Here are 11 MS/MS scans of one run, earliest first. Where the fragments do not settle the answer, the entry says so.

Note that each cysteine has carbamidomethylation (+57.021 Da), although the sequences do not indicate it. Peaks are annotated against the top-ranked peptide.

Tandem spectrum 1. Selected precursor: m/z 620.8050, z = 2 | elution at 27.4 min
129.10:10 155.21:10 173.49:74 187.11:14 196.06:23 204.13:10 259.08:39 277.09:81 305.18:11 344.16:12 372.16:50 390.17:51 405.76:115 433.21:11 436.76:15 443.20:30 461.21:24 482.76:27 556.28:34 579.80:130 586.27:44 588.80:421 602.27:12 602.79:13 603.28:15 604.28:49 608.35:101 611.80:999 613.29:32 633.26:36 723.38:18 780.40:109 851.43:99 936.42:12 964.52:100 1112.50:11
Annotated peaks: 204.13: y_2+ +GK | 305.18: y_3+ +T | 608.35: y_5+ +FR | 723.38: y_6+ +D | 780.40: y_7+ +G | 851.43: y_8+ +A | 964.52: y_9+ +L | 482.76: y_9++ | 556.28: y_10++ +M(ox) | 277.09: b_2+ +EM(ox) | 390.17: b_3+ +L | 461.21: b_4+ +A | 633.26: b_6+ +GD | 936.42: b_8+ +FR | 129.10: y_1-H2O+ | 187.11: y_2-NH3+ | 259.08: b_2-H2O+ | 372.16: b_3-H2O+ | 443.20: b_4-H2O+ | 433.21: a_4+ | 588.80: prec-CH4SO++ | 611.80: prec-H2O++
Best candidate: EM(ox)LAGDFRTGK (0.99)
Modifications: oxidation on M2
Precursor mass error: +3.0 ppm
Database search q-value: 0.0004

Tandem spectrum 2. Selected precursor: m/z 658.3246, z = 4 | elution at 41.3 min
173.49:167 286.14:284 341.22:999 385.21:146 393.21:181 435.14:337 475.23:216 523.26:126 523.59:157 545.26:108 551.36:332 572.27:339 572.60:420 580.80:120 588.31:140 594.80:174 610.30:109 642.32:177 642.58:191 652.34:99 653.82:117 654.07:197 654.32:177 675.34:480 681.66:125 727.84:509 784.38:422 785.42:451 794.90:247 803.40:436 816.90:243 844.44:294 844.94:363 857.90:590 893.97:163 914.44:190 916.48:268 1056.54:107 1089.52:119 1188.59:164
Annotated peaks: 475.23: y_4+ | 588.31: y_5+ +L | 675.34: y_6+ +S | 803.40: y_7+ +Q | 916.48: y_8+ +I | 727.84: b_12++ | 784.38: b_13++ +L | 523.26: b_13+++ | 857.90: b_14++ +M(ox) | 572.27: b_14+++ | 914.44: b_15++ +I | 681.66: b_17+++ +QS | 642.32: prec-CH4SO++++ | 653.82: prec-H2O++++ | 654.07: prec-NH3++++ | 523.59: b_13+++ isotope | 572.60: b_14+++ isotope | 642.58: prec-CH4SO++++ isotope | 654.32: prec-NH3++++ isotope
Best candidate: NRVYTTYRDGNNLM(ox)IQSLNADR (0.90)
Modifications: oxidation on M14
Precursor mass error: +1.0 ppm
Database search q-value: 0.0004

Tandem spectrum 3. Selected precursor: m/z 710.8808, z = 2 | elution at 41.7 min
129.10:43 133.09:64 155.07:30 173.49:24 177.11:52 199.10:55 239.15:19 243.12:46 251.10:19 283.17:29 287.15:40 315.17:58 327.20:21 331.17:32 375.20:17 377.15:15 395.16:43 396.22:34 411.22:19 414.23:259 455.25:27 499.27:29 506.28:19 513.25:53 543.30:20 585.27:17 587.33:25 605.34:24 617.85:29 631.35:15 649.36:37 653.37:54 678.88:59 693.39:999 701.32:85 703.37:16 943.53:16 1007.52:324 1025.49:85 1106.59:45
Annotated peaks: 1007.52: y_9+ | 1106.59: y_10+ +V | 617.85: y_11++ +K | 315.17: b_3+ +DAK | 414.23: b_4+ +V | 653.37: b_7+ +PAA | 129.10: y_1-H2O+ | 943.53: y_9-CH4SO+ | 396.22: b_4-H2O+ | 678.88: prec-CH4SO++
Best candidate: DAKVPAAM(ox)IVFDK (0.90)
Modifications: oxidation on M8
Precursor mass error: +2.7 ppm
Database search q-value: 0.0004

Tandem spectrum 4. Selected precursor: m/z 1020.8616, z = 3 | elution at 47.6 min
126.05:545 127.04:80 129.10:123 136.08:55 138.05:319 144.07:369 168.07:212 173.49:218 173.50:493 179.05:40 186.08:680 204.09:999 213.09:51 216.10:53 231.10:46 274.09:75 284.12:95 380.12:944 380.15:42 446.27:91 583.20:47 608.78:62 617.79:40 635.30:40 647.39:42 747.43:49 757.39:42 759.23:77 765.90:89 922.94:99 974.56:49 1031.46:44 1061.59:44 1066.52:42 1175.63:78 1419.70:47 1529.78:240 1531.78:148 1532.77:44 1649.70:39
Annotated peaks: 446.27: y_5+ | 747.43: y_8+ +TSI | 974.56: y_10+ +NI | 1061.59: y_11+ +S | 1175.63: y_12+ +N | 1529.78: y_16+ | 617.79: b_12++ | 1531.78: b_15+ +ALL | 129.10: y_1-H2O+ | 608.78: b_12-H2O++ | 757.39: b_15-H2O++
Best candidate: TKNGDSGM(ox)LVNTALLPDAANSNITSIGGKGK (0.60)

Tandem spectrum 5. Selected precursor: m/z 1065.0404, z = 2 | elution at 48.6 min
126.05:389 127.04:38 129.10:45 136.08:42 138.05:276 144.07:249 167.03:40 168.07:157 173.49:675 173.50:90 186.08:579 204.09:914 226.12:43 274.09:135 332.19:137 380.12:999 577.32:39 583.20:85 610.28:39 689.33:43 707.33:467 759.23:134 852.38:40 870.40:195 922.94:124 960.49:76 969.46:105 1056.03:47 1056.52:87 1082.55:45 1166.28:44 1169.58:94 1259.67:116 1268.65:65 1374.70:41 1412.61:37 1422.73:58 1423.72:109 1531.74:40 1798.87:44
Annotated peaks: 332.19: y_3+ +GQK | 610.28: y_5+ +YD | 707.33: y_6+ +P | 870.40: y_7+ +Y | 969.46: y_8+ +V | 1082.55: y_9+ +I | 1169.58: y_10+ +S | 1268.65: y_11+ +V | 960.49: b_9+ | 1259.67: b_12+ +SIV | 1422.73: b_13+ +Y | 129.10: y_1-H2O+ | 689.33: y_6-H2O+ | 852.38: y_7-H2O+ | 1798.87: y_16-NH3+ | 226.12: b_2-NH3+ | 1056.03: prec-H2O++ | 1056.52: prec-NH3++ | 136.08: imm(Y)
Best candidate: KNAGTQNFVSIVYPYDGQK (0.90)
Modifications: none
Precursor mass error: +3.4 ppm
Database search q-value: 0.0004

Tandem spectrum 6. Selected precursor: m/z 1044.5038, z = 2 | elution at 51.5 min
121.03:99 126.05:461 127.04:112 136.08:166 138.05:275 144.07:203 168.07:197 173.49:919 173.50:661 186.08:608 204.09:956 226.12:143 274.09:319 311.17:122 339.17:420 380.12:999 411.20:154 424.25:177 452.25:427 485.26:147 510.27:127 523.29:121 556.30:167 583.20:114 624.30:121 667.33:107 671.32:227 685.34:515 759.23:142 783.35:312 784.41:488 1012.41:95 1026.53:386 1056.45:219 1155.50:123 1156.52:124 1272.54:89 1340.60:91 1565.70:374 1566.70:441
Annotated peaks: 624.30: y_5+ | 1056.45: y_9+ | 1155.50: y_10+ +V | 1340.60: y_12+ +NA | 1565.70: y_14+ +PQ | 783.35: y_14++ | 339.17: b_3+ +(pyro)-QNL | 452.25: b_4+ +L | 523.29: b_5+ +A | 311.17: a_3+ | 424.25: a_4+ | 1566.70: y_14+ isotope
Best candidate: (pyro)-QNLLAPQNAVSSEETNDFK (0.90)
Modifications: cyclisation to pyroglutamate on the N-terminus
Precursor mass error: +5.9 ppm
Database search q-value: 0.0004

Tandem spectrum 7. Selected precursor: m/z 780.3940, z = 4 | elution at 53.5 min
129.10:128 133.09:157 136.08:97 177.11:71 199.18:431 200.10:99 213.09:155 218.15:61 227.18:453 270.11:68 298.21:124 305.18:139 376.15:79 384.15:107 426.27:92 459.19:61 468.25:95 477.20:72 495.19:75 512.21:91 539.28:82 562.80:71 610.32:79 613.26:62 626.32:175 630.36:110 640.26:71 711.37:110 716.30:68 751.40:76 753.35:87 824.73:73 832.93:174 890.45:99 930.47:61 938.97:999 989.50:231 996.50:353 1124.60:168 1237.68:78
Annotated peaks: 218.15: y_2+ +AK | 305.18: y_3+ +S | 468.25: y_4+ +Y | 539.28: y_5+ +A | 610.32: y_6+ +A | 711.37: y_7+ +T | 996.50: y_10+ +GDI | 1124.60: y_11+ +K | 562.80: y_11++ | 1237.68: y_12+ +L | 751.40: y_14++ +TY | 832.93: y_15++ +Y | 890.45: y_16++ +D | 938.97: y_17++ +P | 626.32: y_17+++ | 989.50: y_18++ +T | 227.18: b_2+ +IL | 298.21: b_3+ +A | 426.27: b_4+ +Q | 630.36: b_6+ +GF | 129.10: y_1-H2O+ | 930.47: y_17-NH3++ | 199.18: a_2+ | 200.10: internal AQ | 213.09: internal PD | 270.11: internal GPD | 376.15: internal PDY | 384.15: internal GPDN | 477.20: internal TPDY | 640.26: internal PDYTY | 753.35: internal PDYTYL | 136.08: imm(Y)
Best candidate: ILAQGFGPDNQTPDYTYLKGDITAAYSAK (0.99)
Modifications: none
Precursor mass error: +5.6 ppm
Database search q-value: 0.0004

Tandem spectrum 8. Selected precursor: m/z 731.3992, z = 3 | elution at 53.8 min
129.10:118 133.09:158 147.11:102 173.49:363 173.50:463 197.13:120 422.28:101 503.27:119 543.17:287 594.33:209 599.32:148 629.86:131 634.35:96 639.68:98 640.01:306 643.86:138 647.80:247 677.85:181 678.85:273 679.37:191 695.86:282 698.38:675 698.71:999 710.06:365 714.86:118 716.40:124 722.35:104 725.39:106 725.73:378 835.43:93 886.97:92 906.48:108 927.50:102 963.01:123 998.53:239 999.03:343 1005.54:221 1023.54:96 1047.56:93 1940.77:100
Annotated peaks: 147.11: y_1+ +K | 422.28: y_3+ +FK | 634.35: y_5+ +PD | 835.43: y_7+ +SN | 906.48: y_8+ +A | 1005.54: y_9+ +V | 503.27: y_9++ | 927.50: y_16++ | 963.01: y_17++ +A | 998.53: y_18++ +A | 698.38: y_19+++ +P | 197.13: b_2+ +VP | 599.32: b_6+ | 594.33: b_11++ | 643.86: b_12++ +V | 679.37: b_13++ +A | 1023.54: b_19++ | 129.10: y_1-H2O+ | 710.06: prec-CH4SO+++ | 725.39: prec-H2O+++ | 725.73: prec-NH3+++ | 698.71: y_19+++ isotope | 999.03: y_18++ isotope
Best candidate: VPAAM(ox)IVFDKVVASNPDFKK (0.99)
Modifications: oxidation on M5
Precursor mass error: +2.1 ppm
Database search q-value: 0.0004

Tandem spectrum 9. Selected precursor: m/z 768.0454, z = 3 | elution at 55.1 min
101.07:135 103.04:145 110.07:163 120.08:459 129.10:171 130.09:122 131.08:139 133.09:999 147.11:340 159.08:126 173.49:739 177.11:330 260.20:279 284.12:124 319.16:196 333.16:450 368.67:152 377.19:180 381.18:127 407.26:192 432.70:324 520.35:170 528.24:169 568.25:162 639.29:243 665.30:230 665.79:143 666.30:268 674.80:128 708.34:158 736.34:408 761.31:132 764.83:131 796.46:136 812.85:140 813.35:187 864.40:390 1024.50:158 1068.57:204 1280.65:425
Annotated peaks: 147.11: y_1+ +K | 260.20: y_2+ +I | 407.26: y_3+ +F | 520.35: y_4+ +L | 796.46: y_6+ +FE | 1068.57: y_9+ +NGT | 1280.65: y_11+ +PD | 159.08: b_2+ +AS | 674.80: b_13++ | 129.10: y_1-H2O+ | 130.09: y_1-NH3+ | 665.79: b_13-H2O++ | 131.08: a_2+ | 284.12: internal PGE | 381.18: internal PPGE | 528.24: internal PPGEF | 568.25: internal PGEFH | 639.29: internal PGEFHA | 665.30: internal PPGEFH | 101.07: imm(Q) | 110.07: imm(H) | 120.08: imm(F)
Best candidate: ASPPGEFHAQPDNGTFELFIK (0.90)
Modifications: none
Precursor mass error: +3.4 ppm
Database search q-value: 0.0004

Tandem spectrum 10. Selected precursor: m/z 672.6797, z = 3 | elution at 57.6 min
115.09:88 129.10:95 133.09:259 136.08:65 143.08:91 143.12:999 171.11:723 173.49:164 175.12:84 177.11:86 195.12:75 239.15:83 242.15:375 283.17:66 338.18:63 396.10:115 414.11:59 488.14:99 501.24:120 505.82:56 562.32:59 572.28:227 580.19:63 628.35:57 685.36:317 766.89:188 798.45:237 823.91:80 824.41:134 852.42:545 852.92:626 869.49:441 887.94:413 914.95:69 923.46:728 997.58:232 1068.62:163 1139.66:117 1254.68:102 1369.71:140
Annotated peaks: 175.12: y_1+ +R | 338.18: y_2+ +Y | 501.24: y_3+ +Y | 572.28: y_4+ +A | 685.36: y_5+ +L | 798.45: y_6+ +L | 869.49: y_7+ +A | 997.58: y_8+ +K | 1068.62: y_9+ +A | 1139.66: y_10+ +A | 1254.68: y_11+ +D | 1369.71: y_12+ +D | 766.89: y_13++ +Y | 823.91: y_14++ +N | 852.42: y_15++ +G | 887.94: y_16++ +A | 923.46: y_17++ +A | 171.11: b_2+ +AV | 242.15: b_3+ +A | 914.95: y_17-NH3++ | 143.12: a_2+ | 115.09: internal AA-CO | 143.08: internal AA | 136.08: imm(Y) | 824.41: y_14++ isotope | 852.92: y_15++ isotope
Best candidate: AVAAGNYDDAAKALLAYYR (0.99)
Modifications: none
Precursor mass error: +3.0 ppm
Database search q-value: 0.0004

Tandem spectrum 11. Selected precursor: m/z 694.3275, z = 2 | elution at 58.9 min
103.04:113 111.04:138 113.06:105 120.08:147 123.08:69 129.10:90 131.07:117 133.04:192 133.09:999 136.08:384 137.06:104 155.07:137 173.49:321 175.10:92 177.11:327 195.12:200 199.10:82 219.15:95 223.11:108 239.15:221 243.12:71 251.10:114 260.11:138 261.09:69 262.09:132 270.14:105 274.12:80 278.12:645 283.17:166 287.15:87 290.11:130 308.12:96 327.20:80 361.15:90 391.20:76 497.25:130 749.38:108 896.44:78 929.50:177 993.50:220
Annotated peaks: 749.38: y_6+ | 896.44: y_7+ +F | 993.50: y_8+ +P | 497.25: y_8++ | 251.10: b_2+ +YS | 308.12: b_3+ +G | 929.50: y_8-CH4SO+ | 290.11: b_3-H2O+ | 223.11: a_2+ | 120.08: imm(F) | 136.08: imm(Y)
Best candidate: YSGSPFGWM(ox)IAR (0.90)
Modifications: oxidation on M9
Precursor mass error: +1.0 ppm
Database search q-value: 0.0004

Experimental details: Peptides were produced with trypsin as the protease. The mass spectrometer used was Orbitrap Fusion, with HCD as the fragmentation method.